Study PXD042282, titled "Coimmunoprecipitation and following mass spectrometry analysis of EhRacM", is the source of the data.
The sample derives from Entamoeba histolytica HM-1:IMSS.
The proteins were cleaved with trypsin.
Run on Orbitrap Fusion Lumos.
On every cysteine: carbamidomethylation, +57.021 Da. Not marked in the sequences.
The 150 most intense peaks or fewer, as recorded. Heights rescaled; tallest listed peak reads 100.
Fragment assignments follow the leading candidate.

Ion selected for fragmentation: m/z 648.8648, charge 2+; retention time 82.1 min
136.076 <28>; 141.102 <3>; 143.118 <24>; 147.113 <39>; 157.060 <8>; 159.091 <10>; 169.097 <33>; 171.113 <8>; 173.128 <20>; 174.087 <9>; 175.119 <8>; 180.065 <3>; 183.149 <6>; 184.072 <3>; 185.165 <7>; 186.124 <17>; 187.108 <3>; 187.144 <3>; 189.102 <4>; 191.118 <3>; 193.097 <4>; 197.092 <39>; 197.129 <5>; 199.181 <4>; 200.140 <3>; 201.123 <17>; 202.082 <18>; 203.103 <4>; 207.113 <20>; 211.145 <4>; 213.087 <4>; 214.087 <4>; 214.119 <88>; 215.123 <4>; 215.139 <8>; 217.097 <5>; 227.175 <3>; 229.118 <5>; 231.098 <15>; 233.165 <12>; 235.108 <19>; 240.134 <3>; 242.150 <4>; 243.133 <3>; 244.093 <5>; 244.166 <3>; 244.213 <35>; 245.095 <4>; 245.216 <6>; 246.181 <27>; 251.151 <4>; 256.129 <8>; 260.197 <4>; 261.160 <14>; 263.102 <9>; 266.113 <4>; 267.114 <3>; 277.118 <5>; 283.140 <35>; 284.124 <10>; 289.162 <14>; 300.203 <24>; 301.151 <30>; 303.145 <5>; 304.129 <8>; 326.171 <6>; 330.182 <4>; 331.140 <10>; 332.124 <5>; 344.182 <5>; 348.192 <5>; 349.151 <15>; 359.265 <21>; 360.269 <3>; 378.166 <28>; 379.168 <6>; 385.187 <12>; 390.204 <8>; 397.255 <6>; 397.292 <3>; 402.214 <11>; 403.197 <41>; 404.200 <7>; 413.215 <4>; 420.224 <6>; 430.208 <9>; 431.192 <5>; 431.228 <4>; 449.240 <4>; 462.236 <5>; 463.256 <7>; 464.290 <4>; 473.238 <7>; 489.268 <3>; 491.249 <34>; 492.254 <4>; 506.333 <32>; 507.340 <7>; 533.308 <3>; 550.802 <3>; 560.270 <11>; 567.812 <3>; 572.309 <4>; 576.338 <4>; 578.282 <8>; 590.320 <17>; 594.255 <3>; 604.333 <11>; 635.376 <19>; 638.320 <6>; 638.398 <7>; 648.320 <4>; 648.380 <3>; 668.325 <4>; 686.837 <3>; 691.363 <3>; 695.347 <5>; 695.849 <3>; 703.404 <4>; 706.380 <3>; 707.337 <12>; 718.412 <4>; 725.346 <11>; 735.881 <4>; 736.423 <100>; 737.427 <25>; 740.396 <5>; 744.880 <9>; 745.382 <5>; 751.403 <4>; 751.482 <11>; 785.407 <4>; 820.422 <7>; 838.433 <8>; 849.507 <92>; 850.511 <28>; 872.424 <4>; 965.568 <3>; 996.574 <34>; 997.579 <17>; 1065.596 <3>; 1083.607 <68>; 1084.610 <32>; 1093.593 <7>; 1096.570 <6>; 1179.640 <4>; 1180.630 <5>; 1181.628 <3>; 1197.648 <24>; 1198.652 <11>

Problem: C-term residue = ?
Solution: The residue is lysine (K).

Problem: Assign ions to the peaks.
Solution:
ion	m/z
y6	736.42
y7	849.51
b2	214.12
y9	1083.61
b2-NH3	197.09
y1	147.11
b3-H2O	283.14
y8	996.57
internal FITE	491.25
y9 iso1	1084.61
y4	506.33
b3	301.15
y7 iso1	850.51
internal TEF	378.17
y2	246.18
y6 iso1	737.43
y10	1197.65
y3	359.27
internal SF-CO	207.11
internal SF	235.11
y5	635.38
internal NS	202.08
y8 iso1	997.58
y10-H2O 2+	590.32
a2	186.12
internal TE	231.10
internal NSF	349.15
internal FI	261.16
internal FI-CO	233.17
y10 iso1	1198.65
b3-NH3	284.12
internal NSF-H2O	331.14
b4-H2O	430.21
internal NS-CO	174.09
internal IT	215.14
internal EFL	390.20
y4 iso1	507.34
internal TEF iso1	379.17
internal ITE-H2O	326.17
internal SFI	348.19
internal IT-H2O	197.13
y10-NH3	1180.63
internal SF-H2O	217.10
b4-NH3	431.19
internal ITE	344.18
internal NSFI	462.24
internal EF	277.12
internal FITE iso1	492.25
y10-H2O	1179.64
internal SFI-H2O	330.18
internal TE-CO	203.10
b2 iso1	215.12
internal SFIT	449.24
internal TE-H2O	213.09
y6-H2O	718.41
y10-NH3 iso1	1181.63
internal IT-CO	187.14
y3 iso1	360.27
internal EFLV	489.27
y9-H2O	1065.60
internal NS-H2O	184.07

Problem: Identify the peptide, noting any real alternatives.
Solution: VNSFITEFLVK (0.99)